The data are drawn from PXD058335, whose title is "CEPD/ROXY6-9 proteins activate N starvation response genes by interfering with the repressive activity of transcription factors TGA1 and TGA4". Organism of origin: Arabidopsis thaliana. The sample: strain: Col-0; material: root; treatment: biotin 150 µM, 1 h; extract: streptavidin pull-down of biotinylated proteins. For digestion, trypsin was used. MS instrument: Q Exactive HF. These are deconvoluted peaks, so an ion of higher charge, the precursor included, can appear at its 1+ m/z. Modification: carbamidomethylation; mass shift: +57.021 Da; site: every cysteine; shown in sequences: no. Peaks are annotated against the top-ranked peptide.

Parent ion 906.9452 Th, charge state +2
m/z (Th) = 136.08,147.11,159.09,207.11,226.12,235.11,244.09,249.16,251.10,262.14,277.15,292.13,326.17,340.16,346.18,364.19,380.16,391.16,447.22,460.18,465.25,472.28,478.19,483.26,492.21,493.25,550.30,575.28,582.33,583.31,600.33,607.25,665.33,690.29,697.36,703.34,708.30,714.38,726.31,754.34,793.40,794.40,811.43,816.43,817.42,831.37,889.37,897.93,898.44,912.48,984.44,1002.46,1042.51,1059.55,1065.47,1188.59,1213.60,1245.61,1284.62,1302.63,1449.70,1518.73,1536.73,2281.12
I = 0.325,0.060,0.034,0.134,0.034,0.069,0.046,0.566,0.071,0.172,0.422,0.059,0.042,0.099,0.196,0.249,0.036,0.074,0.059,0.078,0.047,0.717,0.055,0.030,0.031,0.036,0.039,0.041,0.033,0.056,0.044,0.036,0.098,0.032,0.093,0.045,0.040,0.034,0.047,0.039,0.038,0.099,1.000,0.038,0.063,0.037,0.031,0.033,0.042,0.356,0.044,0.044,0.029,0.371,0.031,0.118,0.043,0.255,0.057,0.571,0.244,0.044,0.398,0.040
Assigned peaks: 147.11 y1 +K, 262.14 y2 +D, 472.28 y4 +PI, 600.33 y5 +Q, 714.38 y6 +N, 811.43 y7 +P, 912.48 y8 +T, 1059.55 y9 +F, 1188.59 y10 +E, 1245.61 y11 +G, 1302.63 y12 +G, 1449.70 y13 +F, 1536.73 y14 +S, 277.15 b2 +IY, 364.19 b3 +S, 754.34 b7, 1002.46 b9 +FT, 582.33 y5-H2O, 583.31 y5-NH3, 794.40 y7-NH3, 1042.51 y9-NH3, 1284.62 y12-H2O, 1518.73 y14-H2O, 346.18 b3-H2O, 493.25 b4-H2O, 984.44 b9-H2O, 249.16 a2, 897.93 precursor-H2O++, 207.11 int. SF-CO, 226.12 int. QP, 235.11 int. SF, 244.09 int. GGE, 251.10 int. YS, 292.13 int. SFG, 326.17 int. PID, 340.16 int. PNQ, 391.16 int. FGGE, 550.30 int. PNQPI, 665.33 int. PNQPID, 136.08 immonium Y
Best match: IYSFGGEFTPNQPIDK
Estimated confidence: high, 99%
Mods: none | Molecular formula: C84H121N19O26 | Precursor mass error: +1.6 ppm | Explained intensity: 87% | Cleavages seen: 13 of 15 | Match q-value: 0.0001 | Measured neutral mass: 1811.876 Da